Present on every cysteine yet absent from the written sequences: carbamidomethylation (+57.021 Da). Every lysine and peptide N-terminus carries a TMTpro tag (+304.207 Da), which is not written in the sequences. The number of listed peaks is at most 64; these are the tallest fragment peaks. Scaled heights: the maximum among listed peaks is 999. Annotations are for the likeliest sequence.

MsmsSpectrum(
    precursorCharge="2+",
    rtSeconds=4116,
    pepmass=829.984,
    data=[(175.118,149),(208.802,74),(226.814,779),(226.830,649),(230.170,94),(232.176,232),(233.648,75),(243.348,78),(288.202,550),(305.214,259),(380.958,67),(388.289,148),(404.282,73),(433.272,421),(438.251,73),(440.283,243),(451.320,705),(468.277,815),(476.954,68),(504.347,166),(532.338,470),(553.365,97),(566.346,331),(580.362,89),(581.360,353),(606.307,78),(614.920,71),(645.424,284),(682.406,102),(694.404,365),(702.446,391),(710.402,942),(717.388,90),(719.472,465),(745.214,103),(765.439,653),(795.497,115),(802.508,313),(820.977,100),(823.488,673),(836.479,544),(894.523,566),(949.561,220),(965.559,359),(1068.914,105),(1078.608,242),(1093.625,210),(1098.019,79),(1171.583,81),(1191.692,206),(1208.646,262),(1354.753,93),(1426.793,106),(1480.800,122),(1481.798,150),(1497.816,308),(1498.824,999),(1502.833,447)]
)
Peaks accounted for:
* 451.320 = y1
* 566.346 = y2
* 694.404 = y3
* 765.439 = y4
* 836.479 = y5
* 949.561 = y6
* 1078.608 = y7
* 1191.692 = y8
* 468.277 = b1
* 581.360 = b2
* 710.402 = b3
* 823.488 = b4
* 894.523 = b5
* 965.559 = b6
* 1093.625 = b7
* 1208.646 = b8
* 440.283 = a1
* 553.365 = a2
* 682.406 = a3
* 795.497 = a4
* 820.977 = precursor-H2O++
* 305.214 = intact tag
Proposed peptide: YLELAAQDK, 99%
Formula: C63[13C]14H125N13[15N]4O22 | Explained intensity: 49% | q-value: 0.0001

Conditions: Enzymatic digestion was performed using trypsin. The data come from Orbitrap Fusion Lumos.